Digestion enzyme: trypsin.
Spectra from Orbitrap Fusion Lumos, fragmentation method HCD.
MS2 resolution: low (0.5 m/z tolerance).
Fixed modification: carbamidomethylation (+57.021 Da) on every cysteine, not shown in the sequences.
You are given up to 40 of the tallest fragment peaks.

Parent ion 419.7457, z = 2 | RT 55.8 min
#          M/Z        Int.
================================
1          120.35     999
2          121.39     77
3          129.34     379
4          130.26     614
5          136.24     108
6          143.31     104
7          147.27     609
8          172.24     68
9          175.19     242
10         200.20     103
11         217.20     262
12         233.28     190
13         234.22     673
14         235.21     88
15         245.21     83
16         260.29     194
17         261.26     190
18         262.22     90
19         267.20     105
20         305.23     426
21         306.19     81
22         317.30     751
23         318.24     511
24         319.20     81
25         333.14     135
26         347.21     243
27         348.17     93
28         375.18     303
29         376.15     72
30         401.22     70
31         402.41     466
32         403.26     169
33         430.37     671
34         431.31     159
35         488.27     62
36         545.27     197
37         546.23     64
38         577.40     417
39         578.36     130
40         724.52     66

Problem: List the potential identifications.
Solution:
  NFFLGLK (prob. 99%)

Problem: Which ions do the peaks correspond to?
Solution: 147.27 = y1, 260.29 = y2, 317.30 = y3, 430.37 = y4, 577.40 = y5, 724.52 = y6, 262.22 = b2, 245.21 = b2-NH3, 234.22 = a2, 120.35 = imm. F, 431.31 = y4 M+1, 578.36 = y5 M+1

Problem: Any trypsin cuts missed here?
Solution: It has none.

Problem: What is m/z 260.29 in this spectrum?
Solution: Assignment for m/z 260.29: y2, i.e. the last 2 residues (LK), charge 1+.